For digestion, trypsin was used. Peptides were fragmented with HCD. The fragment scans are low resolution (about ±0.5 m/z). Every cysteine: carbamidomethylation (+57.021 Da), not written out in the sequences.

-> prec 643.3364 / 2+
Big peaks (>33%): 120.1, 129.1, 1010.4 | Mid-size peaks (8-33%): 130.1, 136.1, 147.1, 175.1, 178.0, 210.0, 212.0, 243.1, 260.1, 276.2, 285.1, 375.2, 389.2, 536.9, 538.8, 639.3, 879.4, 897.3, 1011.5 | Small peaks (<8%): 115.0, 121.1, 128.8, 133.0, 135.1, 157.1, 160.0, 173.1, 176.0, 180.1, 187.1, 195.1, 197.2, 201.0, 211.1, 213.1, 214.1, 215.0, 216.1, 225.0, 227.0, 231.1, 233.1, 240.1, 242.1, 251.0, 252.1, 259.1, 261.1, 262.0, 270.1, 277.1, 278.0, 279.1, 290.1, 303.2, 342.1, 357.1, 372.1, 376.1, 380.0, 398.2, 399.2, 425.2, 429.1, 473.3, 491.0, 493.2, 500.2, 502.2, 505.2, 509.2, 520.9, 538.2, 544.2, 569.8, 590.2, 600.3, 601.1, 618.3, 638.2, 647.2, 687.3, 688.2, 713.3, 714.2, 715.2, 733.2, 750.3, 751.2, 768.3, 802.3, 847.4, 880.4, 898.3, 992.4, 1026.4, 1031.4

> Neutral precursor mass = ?
It comes to 1284.658 Da, via (m/z − 1.00728) × 2.

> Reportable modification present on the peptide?
No, there is none to report.

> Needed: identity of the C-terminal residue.
Lysine, symbol K.

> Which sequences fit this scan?
FKLEETYDLK (0.99)

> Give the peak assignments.
129.1: y1-H2O, 1010.4: y8, 260.1: y2, 897.3: y7, 147.1: y1, 276.2: b2, 136.1: Imm-Y, 639.3: y5, 1011.5: y8 isotope, 879.4: y7-H2O, 375.2: y3, 389.2: b3, 243.1: y2-NH3, 538.2: y4, 768.3: y6, 259.1: b2-NH3, 898.3: y7 isotope, 1026.4: b8, 750.3: y6-H2O, 500.2: b4-H2O, 376.1: y3 isotope, 647.2: b5

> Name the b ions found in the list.
b2, b3, b5 and b8.